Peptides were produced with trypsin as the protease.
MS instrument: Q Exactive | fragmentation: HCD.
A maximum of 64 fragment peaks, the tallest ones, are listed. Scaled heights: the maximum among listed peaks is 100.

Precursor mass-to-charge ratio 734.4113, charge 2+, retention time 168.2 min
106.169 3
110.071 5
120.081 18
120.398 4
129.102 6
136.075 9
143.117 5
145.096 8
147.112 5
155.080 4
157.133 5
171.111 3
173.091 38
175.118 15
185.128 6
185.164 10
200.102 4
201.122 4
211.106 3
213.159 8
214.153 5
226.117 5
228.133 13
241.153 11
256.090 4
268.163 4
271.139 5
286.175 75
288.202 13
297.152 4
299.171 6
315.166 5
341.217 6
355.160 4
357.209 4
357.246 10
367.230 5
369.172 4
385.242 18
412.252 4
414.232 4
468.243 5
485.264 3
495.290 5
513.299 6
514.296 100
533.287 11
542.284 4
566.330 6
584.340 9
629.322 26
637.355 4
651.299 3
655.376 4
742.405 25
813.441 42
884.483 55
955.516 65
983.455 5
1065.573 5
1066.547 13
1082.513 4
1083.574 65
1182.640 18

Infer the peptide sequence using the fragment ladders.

The precursor appears at m/z 734.4113 with charge 2+; its neutral mass is 1466.808 Da.

The y ions, taken from the C-terminus, build up from water plus a proton (19.018):
y1 175.118: +156.100 = R
y2 288.202: +113.084 = L/I
y4 514.296: +226.094 = possibly E + P (order not shown)
y5 629.322: +115.026 = D
y6 742.405: +113.083 = L/I
y7 813.441: +71.036 = A
y8 884.483: +71.042 = A
y9 955.516: +71.033 = A
y10 1083.574: +128.058 = Q
y11 1182.640: +99.066 = V
The gap from the last y ion to the whole peptide (MH+) is 285.18, which corresponds to a gap, not read here

b ladder (N-terminus first), start = proton (1.007):
b2 173.091: +172.084 = possibly A + T (order not shown)
b3 286.175: +113.084 = L/I
b4 385.242: +99.067 = V
b5 513.299: +128.057 = Q
b6 584.340: +71.041 = A
b7 655.376: +71.036 = A

Putting the steps together: <gap 172.084>LVQAAALD<gap 226.094>LR. This is not a full sequence. Read L as L or I.

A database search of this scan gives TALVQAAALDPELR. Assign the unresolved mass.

Gap 172.084 -> TA (172.085)
Gap 226.094 -> PE (226.095)
Its calculated mass is 1466.809 Da, and the precursor gives 1466.808.

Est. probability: 99%
Peak labels: 145.096 [a2], 155.080 [b2-H2O], 157.133 [AL-CO internal], 173.091 [b2], 175.118 [y1], 185.128 [AL internal], 185.164 [LV-CO internal], 200.102 [QA internal], 213.159 [LV internal], 228.133 [VQ internal], 268.163 [b3-H2O], 271.139 [QAA internal], 286.175 [b3], 288.202 [y2], 299.171 [VQA internal], 341.217 [LVQ internal], 357.246 [a4], 367.230 [b4-H2O], 385.242 [b4], 412.252 [ALVQ internal], 495.290 [b5-H2O], 513.299 [b5], 514.296 [y4], 533.287 [y10-H2O 2+], 566.330 [b6-H2O], 584.340 [b6], 629.322 [y5], 655.376 [b7], 742.405 [y6], 813.441 [y7], 884.483 [y8], 955.516 [y9], 1065.573 [y10-H2O], 1066.547 [y10-NH3], 1083.574 [y10], 1182.640 [y11]